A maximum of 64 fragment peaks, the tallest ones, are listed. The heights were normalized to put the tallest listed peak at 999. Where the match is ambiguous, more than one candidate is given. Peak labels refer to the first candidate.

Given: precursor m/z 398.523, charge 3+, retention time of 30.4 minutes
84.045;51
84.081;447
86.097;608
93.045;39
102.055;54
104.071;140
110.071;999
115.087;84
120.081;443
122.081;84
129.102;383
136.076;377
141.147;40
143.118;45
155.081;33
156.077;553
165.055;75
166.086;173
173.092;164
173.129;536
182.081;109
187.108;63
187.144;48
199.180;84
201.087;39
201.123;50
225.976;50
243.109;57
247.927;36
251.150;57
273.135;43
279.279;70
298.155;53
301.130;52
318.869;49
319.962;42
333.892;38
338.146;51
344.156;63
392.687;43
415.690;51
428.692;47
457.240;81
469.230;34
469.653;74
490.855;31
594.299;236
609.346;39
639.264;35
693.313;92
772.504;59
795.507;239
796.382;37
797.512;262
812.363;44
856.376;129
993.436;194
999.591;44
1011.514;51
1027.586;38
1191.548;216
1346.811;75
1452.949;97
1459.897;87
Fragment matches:
* 182.081 = y1 +Y
* 693.313 = y5
* 856.376 = y6 +Y
* 428.692 = y6^2+
* 993.436 = y7 +H
* 201.123 = b2 +SI
* 301.130 = y2-H2O
* 173.129 = a2
* 86.097 = imm(L/I)
* 110.071 = imm(H)
* 136.076 = imm(Y)
Candidate: SIHYMRSHY [99%]
Modifications: none
Matched intensity: 37%
Bonds covered: 4 of 8
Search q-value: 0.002
Source protein: Intraflagellar transport protein 56 (IFT56, A0AVF1)
Protein positions: 159-167
Residues whose order the peaks leave open: S1-I2, M5-H8

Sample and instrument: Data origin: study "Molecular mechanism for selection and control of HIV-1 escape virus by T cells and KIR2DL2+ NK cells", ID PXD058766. Species in the dataset: Homo sapiens and Human immunodeficiency virus 1. The sample: strain: CD4.221-C*12:02; material: B lymphoblastoid cells; treatment: HIV-1 NL4-3 PolV472A infection; genotype: virus Pol V472A mutant; time: 3 days post infection; extract: HLA class I peptides (W6/32 immunoprecipitation); fraction: odd fraction pool. The peptides were measured without protease digestion. Spectra from Q Exactive HF.